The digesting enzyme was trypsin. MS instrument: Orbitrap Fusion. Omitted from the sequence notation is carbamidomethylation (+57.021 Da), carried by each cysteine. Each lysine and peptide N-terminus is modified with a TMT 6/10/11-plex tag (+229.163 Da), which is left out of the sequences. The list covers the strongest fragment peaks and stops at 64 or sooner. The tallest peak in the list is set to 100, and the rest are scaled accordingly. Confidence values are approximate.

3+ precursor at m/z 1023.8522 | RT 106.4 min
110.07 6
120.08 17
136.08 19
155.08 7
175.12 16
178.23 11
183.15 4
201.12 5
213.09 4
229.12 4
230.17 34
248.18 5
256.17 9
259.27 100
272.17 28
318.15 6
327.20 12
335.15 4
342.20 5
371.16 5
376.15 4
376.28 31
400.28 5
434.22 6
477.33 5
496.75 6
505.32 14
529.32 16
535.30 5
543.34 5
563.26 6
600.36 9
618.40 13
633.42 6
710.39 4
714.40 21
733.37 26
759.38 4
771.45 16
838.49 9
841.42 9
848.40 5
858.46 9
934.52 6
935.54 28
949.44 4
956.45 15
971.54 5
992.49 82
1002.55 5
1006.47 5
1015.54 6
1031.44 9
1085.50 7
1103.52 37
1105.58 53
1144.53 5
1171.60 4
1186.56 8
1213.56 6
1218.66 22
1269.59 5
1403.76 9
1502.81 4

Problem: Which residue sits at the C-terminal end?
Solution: R (arginine).

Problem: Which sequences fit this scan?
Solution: GLEANYDLILLDLM[Oxidation]M[Oxidation]PGTDGIEVCR
Confidence: very likely

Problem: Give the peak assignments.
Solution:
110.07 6 ?
120.08 17 ?
136.08 19 imm Y
155.08 7 internal-PG
175.12 16 y1
178.23 11 ?
183.15 4 ?
201.12 5 internal-DL-CO
213.09 4 ?
229.12 4 internal-DL
230.17 34 tag ion
248.18 5 ?
256.17 9 ?
259.27 100 ?
272.17 28 ?
318.15 6 ?
327.20 12 ?
335.15 4 y2
342.20 5 internal-DLI
371.16 5 internal-PGTD
376.15 4 internal-DLM[Oxidation]
376.28 31 ?
400.28 5 b2
434.22 6 y3
477.33 5 ?
496.75 6 ?
505.32 14 ?
529.32 16 b3
535.30 5 ?
543.34 5 ?
563.26 6 y4
600.36 9 b4
618.40 13 ?
633.42 6 ?
710.39 4 ?
714.40 21 b5
733.37 26 y6
759.38 4 ?
771.45 16 ?
838.49 9 ?
841.42 9 ?
848.40 5 y7
858.46 9 ?
934.52 6 ?
935.54 28 ?
949.44 4 y8
956.45 15 ?
971.54 5 ?
992.49 82 b7
1002.55 5 ?
1006.47 5 y9
1015.54 6 ?
1031.44 9 ?
1085.50 7 y10-H2O
1103.52 37 y10
1105.58 53 b8
1144.53 5 ?
1171.60 4 ?
1186.56 8 y11-CH4SO
1213.56 6 ?
1218.66 22 b9
1269.59 5 ?
1403.76 9 ?
1502.81 4 ?

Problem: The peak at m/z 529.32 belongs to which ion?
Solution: The peak at m/z 529.32 is assigned to b3, which represents the first 3 residues (GLE), charge 1+.

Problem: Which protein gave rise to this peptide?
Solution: Transcriptional regulatory protein ResD (resD, P35163), residues 46 to 70.